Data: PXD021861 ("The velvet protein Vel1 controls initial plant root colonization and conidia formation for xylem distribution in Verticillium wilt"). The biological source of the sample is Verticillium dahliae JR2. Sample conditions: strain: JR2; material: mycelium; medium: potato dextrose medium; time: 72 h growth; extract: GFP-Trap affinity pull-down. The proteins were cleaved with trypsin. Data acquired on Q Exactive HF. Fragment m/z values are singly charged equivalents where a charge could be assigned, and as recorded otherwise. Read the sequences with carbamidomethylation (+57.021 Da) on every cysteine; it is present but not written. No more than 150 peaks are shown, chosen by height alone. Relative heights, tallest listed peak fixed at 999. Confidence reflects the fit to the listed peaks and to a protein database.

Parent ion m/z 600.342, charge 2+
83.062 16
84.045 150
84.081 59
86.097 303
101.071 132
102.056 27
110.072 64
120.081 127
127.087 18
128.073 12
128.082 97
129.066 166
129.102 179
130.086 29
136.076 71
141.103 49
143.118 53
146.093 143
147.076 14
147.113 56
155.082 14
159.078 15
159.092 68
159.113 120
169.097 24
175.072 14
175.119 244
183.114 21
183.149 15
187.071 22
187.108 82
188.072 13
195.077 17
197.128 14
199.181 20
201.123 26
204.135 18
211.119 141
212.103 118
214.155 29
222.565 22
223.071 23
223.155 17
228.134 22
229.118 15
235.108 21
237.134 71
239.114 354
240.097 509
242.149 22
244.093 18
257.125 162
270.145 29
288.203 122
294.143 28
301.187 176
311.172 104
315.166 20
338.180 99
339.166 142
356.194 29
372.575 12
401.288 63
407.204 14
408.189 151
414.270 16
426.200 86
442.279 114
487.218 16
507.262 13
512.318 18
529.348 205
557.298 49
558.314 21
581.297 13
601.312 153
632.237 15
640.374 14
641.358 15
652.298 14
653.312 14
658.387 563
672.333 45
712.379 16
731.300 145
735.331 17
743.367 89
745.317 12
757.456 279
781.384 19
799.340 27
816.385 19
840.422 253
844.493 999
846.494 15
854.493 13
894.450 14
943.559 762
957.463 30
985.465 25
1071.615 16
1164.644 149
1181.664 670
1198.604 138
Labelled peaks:
175.119: y1 +R
288.203: y2 +L
401.288: y3 +I
529.348: y4 +Q
658.387: y5 +E
757.456: y6 +V
844.493: y7 +S
943.559: y8 +V
1071.615: y9 +Q
257.125: b2 +QQ
356.194: b3 +V
512.318: y4-NH3
640.374: y5-H2O
641.358: y5-NH3
239.114: b2-H2O
240.097: b2-NH3
338.180: b3-H2O
339.166: b3-NH3
426.200: b4-NH3
781.384: b7-H2O
101.071: a1
159.113: int VS-CO
169.097: int VS-H2O
187.108: int VS
201.123: int VE-CO
214.155: int QI-CO
228.134: int QV
229.118: int VE
242.149: int QI
315.166: int QVS
84.045: imm. E-H2O
86.097: imm. L/I
102.056: imm. E
Potential peptides:
* QQVSVEQILR	almost certain, 99%
Modifications: none
Monoisotopic mass: 1198.6670 Da
Intensity explained: 56%
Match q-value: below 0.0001
Protein match: Ysc84 actin-binding domain-containing protein (BJF96_g4041, A0A2J8C6X9)
Location: 485-494
Species: Verticillium dahliae
Neutral mass: 1198.669 Da
Residues whose order the peaks leave open: none